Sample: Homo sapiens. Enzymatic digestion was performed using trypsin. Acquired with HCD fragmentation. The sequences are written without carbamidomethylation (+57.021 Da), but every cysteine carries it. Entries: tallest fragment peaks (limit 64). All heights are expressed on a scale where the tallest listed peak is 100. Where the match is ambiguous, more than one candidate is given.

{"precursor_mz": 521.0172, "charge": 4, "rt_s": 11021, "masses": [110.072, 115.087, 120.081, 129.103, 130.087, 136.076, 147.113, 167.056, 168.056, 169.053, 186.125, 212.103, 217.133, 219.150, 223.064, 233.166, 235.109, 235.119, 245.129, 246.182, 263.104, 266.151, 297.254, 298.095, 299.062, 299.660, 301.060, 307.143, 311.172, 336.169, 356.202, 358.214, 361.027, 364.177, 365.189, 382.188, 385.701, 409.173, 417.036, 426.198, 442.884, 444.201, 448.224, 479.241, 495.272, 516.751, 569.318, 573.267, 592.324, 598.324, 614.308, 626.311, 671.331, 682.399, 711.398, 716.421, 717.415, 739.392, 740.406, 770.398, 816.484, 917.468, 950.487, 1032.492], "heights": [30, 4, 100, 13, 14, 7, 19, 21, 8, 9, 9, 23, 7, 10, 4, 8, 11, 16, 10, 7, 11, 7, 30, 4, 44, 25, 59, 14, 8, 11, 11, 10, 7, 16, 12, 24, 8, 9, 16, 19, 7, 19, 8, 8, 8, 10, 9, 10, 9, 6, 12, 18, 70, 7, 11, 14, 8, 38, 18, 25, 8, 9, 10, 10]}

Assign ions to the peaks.
y1 (147.11) | y2 (307.14) | y3 (444.20) | y5 (614.31) | y6 (671.33) | y6^2 (336.17) | y7 (770.40) | y7^2 (385.70) | y8 (917.47) | y9 (1032.49) | y9^2 (516.75) | y12^3 (448.22) | b2 (245.13) | b3 (382.19) | b4 (479.24) | b5 (626.31) | b6 (739.39) | b8 (950.49) | y1-H2O (129.10) | y1-NH3 (130.09) | b3-H2O (364.18) | a2 (217.13) | a6 (711.40) | internal-PN (212.10) | internal-DF-CO (235.11) | internal-PH (235.12) | internal-DF (263.10) | internal-HC (298.10) | internal-PNV (311.17) | internal-PFL (358.21) | internal-PNVD (426.20) | internal-HPFL (495.27) | internal-PNVDF (573.27) | internal-PHPFL (592.32) | imm(H) (110.07) | imm(F) (120.08)

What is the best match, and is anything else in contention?
FPHPFLPNVDFVGGLHCK
Confidence: confident
Lower-ranked matches: nothing close

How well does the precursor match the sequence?
That is an error of +2.1 ppm, since the calculated m/z is 521.0161.